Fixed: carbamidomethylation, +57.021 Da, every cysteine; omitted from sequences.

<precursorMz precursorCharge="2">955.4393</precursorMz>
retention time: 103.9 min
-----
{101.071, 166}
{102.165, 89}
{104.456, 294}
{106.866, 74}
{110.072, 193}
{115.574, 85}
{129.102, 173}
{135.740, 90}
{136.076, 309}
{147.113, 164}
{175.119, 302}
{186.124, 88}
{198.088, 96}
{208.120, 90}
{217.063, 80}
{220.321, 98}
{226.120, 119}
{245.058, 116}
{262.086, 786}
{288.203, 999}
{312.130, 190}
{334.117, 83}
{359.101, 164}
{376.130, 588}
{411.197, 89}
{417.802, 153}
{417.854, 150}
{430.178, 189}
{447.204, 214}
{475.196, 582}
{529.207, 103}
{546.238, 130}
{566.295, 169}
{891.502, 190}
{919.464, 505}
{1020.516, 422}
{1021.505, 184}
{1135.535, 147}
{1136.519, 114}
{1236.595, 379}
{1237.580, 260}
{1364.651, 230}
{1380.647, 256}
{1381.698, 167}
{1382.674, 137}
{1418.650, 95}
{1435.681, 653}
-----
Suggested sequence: M(+15.99)NNVAQTDTPQQYDLR (confidence 0.99)
PTMs: oxidation on M1 | Elemental formula: C78H124N24O30S | Calculated monoisotopic mass: 1908.8636 Da | Mass error: +0.2 ppm | Share of listed intensity explained: 69% | Bonds covered: 11 of 15 | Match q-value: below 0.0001 | Source protein: Sugar-specific transcriptional regulator, TrmB family (L490_3052, A0ABR4RC34) | Protein's organism: Bordetella bronchiseptica
Fragment assignments:
immonium Q: 101.071
immonium Y: 136.076
y1: 175.119
b2-CH4SO: 198.088
int. PQ: 226.120
b2-NH3: 245.058
b2: 262.086
y2: 288.203
b3-CH4SO: 312.130
b3-NH3: 359.101
b3: 376.130
b4-CH4SO: 411.197
a4: 447.204
b4: 475.196
b5-NH3: 529.207
b5: 546.238
y4: 566.295
y7: 919.464
y8: 1020.516
y9: 1135.535
y10: 1236.595
y11: 1364.651
y12-NH3: 1418.650
y12: 1435.681

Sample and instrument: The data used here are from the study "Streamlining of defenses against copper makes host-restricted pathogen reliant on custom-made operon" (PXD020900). The specimen is from Bordetella bronchiseptica. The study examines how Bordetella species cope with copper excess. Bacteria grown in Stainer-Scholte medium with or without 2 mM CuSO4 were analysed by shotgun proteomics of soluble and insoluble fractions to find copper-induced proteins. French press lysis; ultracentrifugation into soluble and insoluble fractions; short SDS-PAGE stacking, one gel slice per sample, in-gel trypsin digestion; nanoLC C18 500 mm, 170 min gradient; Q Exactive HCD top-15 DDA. Recorded for this sample: material: cells; medium: Stainer-Scholte medium. Protein digestion was performed with trypsin. The spectra were recorded on Q Exactive.